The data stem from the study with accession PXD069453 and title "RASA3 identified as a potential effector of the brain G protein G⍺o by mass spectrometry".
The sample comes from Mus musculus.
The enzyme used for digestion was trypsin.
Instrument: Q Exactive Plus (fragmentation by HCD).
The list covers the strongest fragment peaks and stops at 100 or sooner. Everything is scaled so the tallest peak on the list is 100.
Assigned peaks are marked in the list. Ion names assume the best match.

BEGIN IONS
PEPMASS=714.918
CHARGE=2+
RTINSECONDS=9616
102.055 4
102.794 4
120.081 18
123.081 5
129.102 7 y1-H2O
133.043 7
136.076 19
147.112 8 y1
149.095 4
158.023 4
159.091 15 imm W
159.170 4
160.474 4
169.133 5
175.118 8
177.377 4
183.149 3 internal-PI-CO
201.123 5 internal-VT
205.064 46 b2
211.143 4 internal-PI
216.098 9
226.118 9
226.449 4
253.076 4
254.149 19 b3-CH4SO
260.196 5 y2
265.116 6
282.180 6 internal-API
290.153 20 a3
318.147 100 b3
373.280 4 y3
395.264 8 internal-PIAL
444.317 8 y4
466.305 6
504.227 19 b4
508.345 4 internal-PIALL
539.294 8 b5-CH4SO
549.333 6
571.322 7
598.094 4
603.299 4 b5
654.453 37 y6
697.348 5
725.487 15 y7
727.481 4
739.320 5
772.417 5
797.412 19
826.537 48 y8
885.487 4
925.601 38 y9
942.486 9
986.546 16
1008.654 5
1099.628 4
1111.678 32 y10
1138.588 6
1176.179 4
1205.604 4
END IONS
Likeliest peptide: M(+15.99)GLWVTAPIALLK [99%]
Modified residues: oxidation on M1
Chemical formula: C68H113N15O16S
Calculated monoisotopic mass: 1427.8210 Da
Explained intensity: 67%
Organism: Mus musculus
Stretches of unproven order: M1-G2, P8-I9